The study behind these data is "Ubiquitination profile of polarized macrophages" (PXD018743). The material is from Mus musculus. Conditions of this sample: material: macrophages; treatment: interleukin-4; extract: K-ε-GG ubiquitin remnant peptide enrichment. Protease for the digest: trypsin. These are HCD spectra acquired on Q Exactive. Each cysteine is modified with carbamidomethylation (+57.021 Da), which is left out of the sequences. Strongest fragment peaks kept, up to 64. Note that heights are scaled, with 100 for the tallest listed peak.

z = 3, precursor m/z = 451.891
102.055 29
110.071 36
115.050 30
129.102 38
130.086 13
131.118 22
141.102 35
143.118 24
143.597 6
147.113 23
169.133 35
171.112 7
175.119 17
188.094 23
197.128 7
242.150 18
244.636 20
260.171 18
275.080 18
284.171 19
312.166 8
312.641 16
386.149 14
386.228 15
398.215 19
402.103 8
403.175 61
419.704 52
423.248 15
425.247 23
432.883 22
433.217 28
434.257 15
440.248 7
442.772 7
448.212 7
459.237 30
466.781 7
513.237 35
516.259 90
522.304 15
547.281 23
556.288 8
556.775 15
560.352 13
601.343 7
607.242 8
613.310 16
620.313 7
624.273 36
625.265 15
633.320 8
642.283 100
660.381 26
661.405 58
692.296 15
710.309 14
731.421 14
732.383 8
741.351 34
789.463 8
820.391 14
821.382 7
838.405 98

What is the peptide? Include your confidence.
* K(gg)CIPVEDNHK (0.99)

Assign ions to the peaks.
- 102.055: imm E
- 110.071: imm H
- 129.102: y(1)-H2O
- 130.086: y(1)-NH3
- 147.113: y(1)
- 169.133: internal PV-CO
- 197.128: internal PV
- 284.171: y(2)
- 312.641: y(5)-H2O²⁺
- 386.149: b(2)-NH3
- 398.215: y(3)
- 403.175: b(2)
- 419.704: y(7)²⁺
- 513.237: y(4)
- 516.259: b(3)
- 613.310: b(4)
- 624.273: y(5)-H2O
- 642.283: y(5)
- 692.296: internal PVEDNH
- 741.351: y(6)
- 820.391: y(7)-H2O
- 821.382: y(7)-NH3
- 838.405: y(7)

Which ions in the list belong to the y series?
y1, y2, y3, y4, y5, y6 and y7.

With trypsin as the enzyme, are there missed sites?
No.

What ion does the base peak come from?
m/z 642.283: y(5), the last 5 residues (EDNHK), charge 1+.

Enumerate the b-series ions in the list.
b2, b3 and b4.